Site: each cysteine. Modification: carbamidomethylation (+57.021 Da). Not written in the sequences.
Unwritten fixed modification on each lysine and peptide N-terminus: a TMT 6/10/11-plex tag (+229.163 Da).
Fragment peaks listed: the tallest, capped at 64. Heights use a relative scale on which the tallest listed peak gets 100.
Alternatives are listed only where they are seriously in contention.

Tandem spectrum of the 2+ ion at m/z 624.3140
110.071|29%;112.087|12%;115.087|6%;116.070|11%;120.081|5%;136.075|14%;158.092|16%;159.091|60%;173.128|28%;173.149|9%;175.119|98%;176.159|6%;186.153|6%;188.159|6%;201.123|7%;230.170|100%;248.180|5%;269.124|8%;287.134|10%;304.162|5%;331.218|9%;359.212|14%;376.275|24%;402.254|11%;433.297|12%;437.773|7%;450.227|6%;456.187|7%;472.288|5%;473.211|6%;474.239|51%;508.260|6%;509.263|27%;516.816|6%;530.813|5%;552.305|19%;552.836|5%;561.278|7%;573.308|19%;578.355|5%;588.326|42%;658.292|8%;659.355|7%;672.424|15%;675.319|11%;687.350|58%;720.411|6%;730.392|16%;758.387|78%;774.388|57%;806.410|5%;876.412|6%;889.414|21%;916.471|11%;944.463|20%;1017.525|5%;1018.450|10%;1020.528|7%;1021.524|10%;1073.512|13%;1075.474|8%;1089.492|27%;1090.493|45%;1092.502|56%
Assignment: EDVNAWER
Chance of being right: 0.99
Other contenders: n/a
Elemental formula: C51[13C]4H83N14[15N]O18 | Monoisotopic mass: 1246.6145 Da | Precursor mass error: -0.8 ppm | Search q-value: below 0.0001 | Protein: Alpha-aminoadipic semialdehyde synthase, mitochondrial (Aass, Q99K67) | Neutral mass: 1246.613 Da
Marked peaks: 230.17 intact tag; 175.12 y(1); 758.39 b(5); 159.09 imm W; 687.35 b(4); 774.39 y(6); 474.24 b(2); 889.41 y(7); 944.46 b(6); 573.31 b(3); 158.09 y(1)-NH3; 730.39 a(5); 359.21 b(1); 1073.51 b(7); 112.09 imm R-NH3; 916.47 a(6); 675.32 y(5); 287.13 y(2)-NH3; 331.22 a(1); 658.29 y(5)-NH3; 561.28 y(4); 659.36 a(4); 473.21 y(3)-NH3; 304.16 y(2)

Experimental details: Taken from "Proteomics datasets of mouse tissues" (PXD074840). Sample organism: Mus musculus. Sample details: strain: C57BL/6N; sex: male and female mixed in TMT set. Digested with trypsin. Instrument used: Orbitrap Exploris 240. Fragmentation used: HCD.